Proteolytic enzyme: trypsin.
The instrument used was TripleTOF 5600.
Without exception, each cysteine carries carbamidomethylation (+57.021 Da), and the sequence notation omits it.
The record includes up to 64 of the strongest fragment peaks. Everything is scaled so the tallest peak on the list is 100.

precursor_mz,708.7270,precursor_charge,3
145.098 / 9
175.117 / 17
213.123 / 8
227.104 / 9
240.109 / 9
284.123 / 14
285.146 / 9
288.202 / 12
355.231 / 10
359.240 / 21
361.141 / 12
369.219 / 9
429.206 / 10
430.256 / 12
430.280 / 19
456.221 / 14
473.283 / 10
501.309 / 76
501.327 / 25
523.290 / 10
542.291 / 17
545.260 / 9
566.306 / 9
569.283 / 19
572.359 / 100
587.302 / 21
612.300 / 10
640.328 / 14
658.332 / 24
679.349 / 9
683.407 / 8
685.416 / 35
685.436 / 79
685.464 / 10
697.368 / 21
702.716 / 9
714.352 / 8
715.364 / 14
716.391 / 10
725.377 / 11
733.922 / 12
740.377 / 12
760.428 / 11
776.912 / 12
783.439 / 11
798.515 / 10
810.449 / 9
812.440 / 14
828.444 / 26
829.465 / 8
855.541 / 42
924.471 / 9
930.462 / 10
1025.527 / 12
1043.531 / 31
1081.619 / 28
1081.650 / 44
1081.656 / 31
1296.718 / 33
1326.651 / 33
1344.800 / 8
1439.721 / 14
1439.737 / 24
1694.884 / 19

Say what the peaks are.
y1 175.12; y2 288.20; y3 359.24; y4 430.28; y5 501.31; y6 572.36; y7 685.44; y8 798.52; y9 855.54; y11 1081.65; y14 1296.72; y16(2+) 733.92; b4 361.14; b6 587.30; b7 658.33; b8 715.36; b9 828.44; b12 1043.53; b15 1326.65; b16 1439.74; b19 1694.88; y17-H2O(2+) 760.43; b6-H2O 569.28; b7-H2O 640.33; b8-H2O 697.37; b9-H2O 810.45; b11-H2O 924.47; b12-H2O 1025.53; precursor-H2O(3+) 702.72; internal-PE 227.10; internal-PEG 284.12; internal-LLAG 355.23

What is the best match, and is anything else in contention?
1. SGTDLLAGIGGTPEGIIAAAAIR, 99%